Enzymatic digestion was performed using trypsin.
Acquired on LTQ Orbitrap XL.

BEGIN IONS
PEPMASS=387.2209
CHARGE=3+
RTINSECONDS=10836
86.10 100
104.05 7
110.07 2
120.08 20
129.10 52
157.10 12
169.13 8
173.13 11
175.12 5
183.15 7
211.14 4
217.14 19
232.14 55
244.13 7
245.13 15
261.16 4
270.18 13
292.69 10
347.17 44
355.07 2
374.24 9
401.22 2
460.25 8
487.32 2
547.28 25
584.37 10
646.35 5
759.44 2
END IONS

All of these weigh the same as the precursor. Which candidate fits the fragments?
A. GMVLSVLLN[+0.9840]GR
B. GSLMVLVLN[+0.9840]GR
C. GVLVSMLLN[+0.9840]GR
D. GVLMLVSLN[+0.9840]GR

Final answer: D, GVLMLVSLN[+0.9840]GR.

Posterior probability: 0.85
Other contenders: GVLMLVSIN[+0.9840]GR, probability 0.15
Identified fragments for the first candidate: L/I immonium = 86.10, y2 = 232.14, a2 = 129.10, y3 = 347.17, y5 = 547.28, int(LM-CO) = 217.14, int(LM) = 245.13, b3 = 270.18, b2 = 157.10, y4 = 460.25, M immonium = 104.05, y6 = 646.35, y1 = 175.12, y7 = 759.44, b4 = 401.22